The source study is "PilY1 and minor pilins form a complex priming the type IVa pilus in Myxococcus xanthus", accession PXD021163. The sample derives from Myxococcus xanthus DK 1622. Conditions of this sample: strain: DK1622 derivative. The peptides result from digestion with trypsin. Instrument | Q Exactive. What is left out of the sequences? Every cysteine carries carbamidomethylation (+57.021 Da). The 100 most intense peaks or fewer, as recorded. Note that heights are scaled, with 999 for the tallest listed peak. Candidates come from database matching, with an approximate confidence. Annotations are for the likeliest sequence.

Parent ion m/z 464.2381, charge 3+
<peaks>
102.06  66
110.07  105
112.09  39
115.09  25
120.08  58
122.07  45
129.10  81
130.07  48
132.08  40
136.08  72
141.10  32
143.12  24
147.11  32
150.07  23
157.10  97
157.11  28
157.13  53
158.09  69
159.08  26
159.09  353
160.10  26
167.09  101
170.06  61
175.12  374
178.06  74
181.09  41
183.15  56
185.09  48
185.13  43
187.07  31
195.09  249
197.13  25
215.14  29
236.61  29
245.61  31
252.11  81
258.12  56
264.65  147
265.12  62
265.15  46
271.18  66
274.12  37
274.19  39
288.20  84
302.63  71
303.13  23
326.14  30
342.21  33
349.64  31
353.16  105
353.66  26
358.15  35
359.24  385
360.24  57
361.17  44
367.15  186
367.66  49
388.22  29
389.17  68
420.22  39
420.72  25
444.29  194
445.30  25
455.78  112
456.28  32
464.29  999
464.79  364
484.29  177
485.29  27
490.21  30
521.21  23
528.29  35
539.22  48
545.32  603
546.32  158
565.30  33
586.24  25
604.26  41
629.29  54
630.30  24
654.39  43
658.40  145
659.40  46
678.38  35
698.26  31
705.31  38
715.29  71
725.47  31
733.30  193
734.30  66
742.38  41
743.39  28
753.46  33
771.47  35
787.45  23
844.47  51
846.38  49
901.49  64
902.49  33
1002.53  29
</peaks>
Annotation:
  175.12 y_1+ +R
  288.20 y_2+ +I
  359.24 y_3+ +A
  545.32 y_4+ +W
  658.40 y_5+ +I
  787.45 y_6+ +E
  844.47 y_7+ +G
  901.49 y_8+ +G
  1002.53 y_9+ +T
  195.09 b_2+ +GH
  252.11 b_3+ +G
  389.17 b_4+ +H
  490.21 b_5+ +T
  245.61 b_5++
  274.12 b_6++ +G
  604.26 b_7+ +G
  302.63 b_7++
  733.30 b_8+ +E
  367.15 b_8++
  846.38 b_9+ +I
  157.11 y_1-H2O+
  158.09 y_1-NH3+
  271.18 y_2-NH3+
  342.21 y_3-NH3+
  528.29 y_4-NH3+
  264.65 y_4-NH3++
  236.61 b_5-H2O++
  265.12 b_6-H2O++
  715.29 b_8-H2O+
  358.15 b_8-H2O++
  167.09 a_2+
  361.17 a_4+
  705.31 a_8+
  157.13 internal-AI-CO
  159.08 internal-TG
  185.13 internal-AI
  187.07 internal-GE
  258.12 internal-WA
  353.16 internal-GHTG
  102.06 imm(E)
  110.07 imm(H)
  112.09 imm(R-NH3)
  159.09 imm(W)
  160.10 imm(W) 13C
  265.15 y_4-NH3++ 13C
  303.13 b_7++ 13C
  360.24 y_3+ 13C
  367.66 b_8++ 13C
  546.32 y_4+ 13C
  659.40 y_5+ 13C
  734.30 b_8+ 13C
  902.49 y_8+ 13C
Candidates:
1) GHGHTGGEIWAIR (confidence 0.99)
Bond coverage: 11 of 12
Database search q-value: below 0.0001
Protein: Oxidase, FAD binding (MXAN_1676, Q1DBP5)
Position in protein: 145-157
Protein's organism: Myxococcus xanthus
Measured neutral mass: 1389.692 Da
Stretches of unproven order: G1-H2